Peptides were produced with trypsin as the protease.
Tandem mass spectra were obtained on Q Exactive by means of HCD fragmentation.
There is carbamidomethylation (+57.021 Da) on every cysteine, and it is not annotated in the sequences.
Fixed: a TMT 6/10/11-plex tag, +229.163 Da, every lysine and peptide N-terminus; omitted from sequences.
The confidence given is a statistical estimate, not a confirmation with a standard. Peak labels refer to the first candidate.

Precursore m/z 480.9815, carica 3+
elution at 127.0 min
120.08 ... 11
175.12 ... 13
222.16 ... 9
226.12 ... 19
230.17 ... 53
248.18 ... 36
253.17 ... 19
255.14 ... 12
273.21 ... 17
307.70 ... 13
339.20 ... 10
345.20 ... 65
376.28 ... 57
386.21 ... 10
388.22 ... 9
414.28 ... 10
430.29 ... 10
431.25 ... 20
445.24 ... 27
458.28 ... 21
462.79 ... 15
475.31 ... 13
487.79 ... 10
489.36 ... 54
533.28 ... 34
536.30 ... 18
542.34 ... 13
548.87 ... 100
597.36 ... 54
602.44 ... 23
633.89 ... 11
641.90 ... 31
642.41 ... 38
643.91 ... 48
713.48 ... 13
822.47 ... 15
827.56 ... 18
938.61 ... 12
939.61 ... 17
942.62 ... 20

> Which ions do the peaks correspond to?
376.28  y1
489.36  y2
602.44  y3
827.56  y5
414.28  y5^2
548.87  y7^2
345.20  b1
458.28  b2
307.70  b3^2
713.48  y4-NH3
597.36  b3-NH3
822.47  b5-NH3
430.29  a2
475.31  precursor-NH3^3
226.12  int PQ
339.20  int PQL
230.17  tag ion

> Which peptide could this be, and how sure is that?
- DIRPQLLK, probability 99%

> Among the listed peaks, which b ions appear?
b1, b2 and b3.

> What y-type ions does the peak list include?
y1, y2, y3, y5 and y7.

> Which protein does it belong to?
Heterochromatin protein 1-binding protein 3 (HP1BP3, Q5SSJ5), residues 295 to 302.